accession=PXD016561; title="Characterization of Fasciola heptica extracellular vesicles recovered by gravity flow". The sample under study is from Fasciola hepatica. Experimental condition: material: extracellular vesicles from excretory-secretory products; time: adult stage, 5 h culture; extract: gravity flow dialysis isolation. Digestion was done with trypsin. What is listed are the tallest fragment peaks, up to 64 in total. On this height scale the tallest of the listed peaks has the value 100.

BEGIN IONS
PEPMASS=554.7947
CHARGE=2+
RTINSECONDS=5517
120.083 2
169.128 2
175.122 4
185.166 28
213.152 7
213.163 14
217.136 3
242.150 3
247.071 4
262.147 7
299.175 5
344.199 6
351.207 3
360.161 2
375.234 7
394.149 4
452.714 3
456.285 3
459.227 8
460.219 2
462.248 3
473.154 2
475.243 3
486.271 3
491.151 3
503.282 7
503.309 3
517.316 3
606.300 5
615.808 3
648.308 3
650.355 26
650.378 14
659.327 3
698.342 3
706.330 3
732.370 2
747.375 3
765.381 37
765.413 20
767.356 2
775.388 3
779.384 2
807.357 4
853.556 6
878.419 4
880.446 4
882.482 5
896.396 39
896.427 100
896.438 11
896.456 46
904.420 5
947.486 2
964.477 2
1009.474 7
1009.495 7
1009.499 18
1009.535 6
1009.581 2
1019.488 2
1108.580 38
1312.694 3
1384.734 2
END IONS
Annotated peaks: y1 = 175.122; y2 = 262.147; y3 = 375.234; y5 = 650.355; y6 = 765.381; y7 = 896.427; y8 = 1009.499; b2 = 213.163; b3 = 344.199; b4 = 459.227; b5 = 606.300; y4-NH3 = 486.271; y6-H2O = 747.375; y7-H2O = 878.419; a2 = 185.166; parent = 1108.580; internal QL = 242.150; immonium F = 120.083
First choice: VLMDFQLSR (prob. 0.99)
Mods: none
Explained intensity: 53%
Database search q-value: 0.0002